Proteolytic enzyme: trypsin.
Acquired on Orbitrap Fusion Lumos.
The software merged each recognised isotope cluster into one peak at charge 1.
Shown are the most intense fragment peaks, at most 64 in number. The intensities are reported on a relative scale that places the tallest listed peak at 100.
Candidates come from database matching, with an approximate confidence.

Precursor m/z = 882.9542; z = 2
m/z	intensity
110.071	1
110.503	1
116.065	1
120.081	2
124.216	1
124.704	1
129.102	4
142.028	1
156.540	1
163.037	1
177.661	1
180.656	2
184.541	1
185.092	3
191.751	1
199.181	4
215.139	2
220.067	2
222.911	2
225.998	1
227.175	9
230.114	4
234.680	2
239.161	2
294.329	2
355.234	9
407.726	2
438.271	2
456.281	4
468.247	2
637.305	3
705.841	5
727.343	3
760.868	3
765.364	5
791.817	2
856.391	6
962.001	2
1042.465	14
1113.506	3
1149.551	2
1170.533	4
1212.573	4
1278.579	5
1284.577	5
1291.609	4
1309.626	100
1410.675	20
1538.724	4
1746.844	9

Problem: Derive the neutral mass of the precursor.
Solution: Multiplying (m/z − 1.00728) by 2 gives a neutral mass of 1763.894 Da.

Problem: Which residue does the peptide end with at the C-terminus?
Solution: K = lysine.

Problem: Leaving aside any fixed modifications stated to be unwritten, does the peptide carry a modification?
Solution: Yes, the following: a heavy SILAC label on K15.

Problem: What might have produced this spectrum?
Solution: IIQTPGLWESENQNK[Label:13C(6)15N(2)]
Match confidence: very high, 99%

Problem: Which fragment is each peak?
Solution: 1309.626 [y11], 1410.675 [y12], 1042.465 [y8], 227.175 [b2], 355.234 [b3], 856.391 [y7], 705.841 [y12²⁺], 1291.609 [y11-H2O], 230.114 [internal QT], 1212.573 [y10], 199.181 [a2], 456.281 [b4], 1538.724 [y13], 727.343 [y6], 760.868 [y13-H2O²⁺], 438.271 [b4-H2O]

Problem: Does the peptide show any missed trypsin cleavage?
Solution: Zero missed sites.

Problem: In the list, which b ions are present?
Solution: b2, b3 and b4.